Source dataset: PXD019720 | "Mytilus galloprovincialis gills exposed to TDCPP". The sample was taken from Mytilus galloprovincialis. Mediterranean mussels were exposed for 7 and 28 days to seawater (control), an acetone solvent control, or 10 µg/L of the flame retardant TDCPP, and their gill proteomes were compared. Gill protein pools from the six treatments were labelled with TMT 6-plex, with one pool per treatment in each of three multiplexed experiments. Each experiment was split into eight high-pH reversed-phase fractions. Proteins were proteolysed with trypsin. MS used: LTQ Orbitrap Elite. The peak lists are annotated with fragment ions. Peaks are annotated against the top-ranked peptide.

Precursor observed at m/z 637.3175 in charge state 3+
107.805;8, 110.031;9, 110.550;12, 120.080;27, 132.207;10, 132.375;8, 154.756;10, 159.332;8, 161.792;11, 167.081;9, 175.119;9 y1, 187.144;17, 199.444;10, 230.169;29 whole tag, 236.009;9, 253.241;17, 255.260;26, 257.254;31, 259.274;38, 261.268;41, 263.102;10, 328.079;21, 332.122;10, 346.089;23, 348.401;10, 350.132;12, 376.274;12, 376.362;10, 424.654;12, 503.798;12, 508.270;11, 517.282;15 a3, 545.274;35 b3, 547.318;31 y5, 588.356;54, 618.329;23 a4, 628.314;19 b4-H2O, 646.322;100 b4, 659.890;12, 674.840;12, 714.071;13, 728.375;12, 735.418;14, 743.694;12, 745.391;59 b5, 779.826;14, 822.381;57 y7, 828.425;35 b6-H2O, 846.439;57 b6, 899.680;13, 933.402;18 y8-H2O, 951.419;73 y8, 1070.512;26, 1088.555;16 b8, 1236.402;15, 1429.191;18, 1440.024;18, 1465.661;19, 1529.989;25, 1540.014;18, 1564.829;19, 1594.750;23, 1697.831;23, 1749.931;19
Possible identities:
1) (+229.16)-EGETVTIEC(+57.02)DTTGIR [0.99]
Chemical formula: C75[13C]4H133N20[15N]O31S
Calculated mass: 1908.9302 Da
Precursor mass error: +0.3 ppm
Intensity explained: 41%
Bonds covered: 8 of 14
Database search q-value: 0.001
Precursor neutral mass: 1908.931 Da